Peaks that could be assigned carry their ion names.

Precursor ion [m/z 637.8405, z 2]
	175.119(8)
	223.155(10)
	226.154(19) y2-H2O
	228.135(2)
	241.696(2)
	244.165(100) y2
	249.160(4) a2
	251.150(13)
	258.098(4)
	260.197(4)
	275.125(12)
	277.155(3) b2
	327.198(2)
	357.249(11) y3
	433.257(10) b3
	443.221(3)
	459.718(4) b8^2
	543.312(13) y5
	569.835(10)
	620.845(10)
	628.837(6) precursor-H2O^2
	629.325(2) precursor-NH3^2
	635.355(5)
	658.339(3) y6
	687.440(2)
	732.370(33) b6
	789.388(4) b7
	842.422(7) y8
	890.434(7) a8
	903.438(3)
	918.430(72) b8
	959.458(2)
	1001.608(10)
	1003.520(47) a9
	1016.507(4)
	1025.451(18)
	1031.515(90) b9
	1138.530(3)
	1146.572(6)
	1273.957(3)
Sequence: LYRPSN(deam)GELPK
Probability correct: 99%
Theoretical neutral mass: 1273.6667 Da
Species: Aquifex aeolicus

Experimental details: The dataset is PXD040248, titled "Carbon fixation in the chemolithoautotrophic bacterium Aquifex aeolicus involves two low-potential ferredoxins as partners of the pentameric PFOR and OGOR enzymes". organism=Aquifex aeolicus. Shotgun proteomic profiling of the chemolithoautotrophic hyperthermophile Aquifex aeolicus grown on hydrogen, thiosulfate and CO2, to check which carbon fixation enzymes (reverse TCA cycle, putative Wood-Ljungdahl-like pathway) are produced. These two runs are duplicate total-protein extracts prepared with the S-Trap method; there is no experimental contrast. Recorded for this sample: strain: VF5; material: cells; medium: SME mineral medium with thiosulfate under H2/CO2; time: late exponential phase; extract: total protein extract (5% SDS), S-Trap digestion. The peptides come from proteins digested with trypsin. The instrument in this experiment was Q Exactive; ions were fragmented by HCD.